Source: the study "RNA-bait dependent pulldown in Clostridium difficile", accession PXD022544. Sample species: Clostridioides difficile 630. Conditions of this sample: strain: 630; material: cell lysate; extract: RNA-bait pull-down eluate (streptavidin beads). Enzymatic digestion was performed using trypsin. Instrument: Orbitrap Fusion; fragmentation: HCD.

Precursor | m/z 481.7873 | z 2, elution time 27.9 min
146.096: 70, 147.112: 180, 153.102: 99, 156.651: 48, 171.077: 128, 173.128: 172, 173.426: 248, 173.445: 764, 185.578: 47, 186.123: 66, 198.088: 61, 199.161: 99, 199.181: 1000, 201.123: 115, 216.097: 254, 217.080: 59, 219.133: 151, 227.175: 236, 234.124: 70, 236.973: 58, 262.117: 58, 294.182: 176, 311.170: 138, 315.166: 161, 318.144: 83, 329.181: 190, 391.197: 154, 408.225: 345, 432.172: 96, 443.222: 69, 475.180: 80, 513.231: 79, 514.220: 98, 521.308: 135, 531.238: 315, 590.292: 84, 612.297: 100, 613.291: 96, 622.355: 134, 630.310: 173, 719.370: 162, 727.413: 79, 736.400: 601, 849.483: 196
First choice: IINTLNFK
Match confidence: 98%
Mods: none | Formula: C45H75N11O12 | Theoretical neutral mass: 961.5597 Da | Precursor mass error: +0.4 ppm | Neutral mass: 961.560 Da
Marked peaks:
y1	147.112
NT-H2O internal	198.088
a2	199.181
NT internal	216.097
b2	227.175
NF-CO internal	234.124
NF internal	262.117
y2	294.182
INT-H2O internal	311.170
INT internal	329.181
y3-NH3	391.197
y3	408.225
NTLN internal	443.222
y4	521.308
y5	622.355
y6-NH3	719.370
y6	736.400
y7	849.483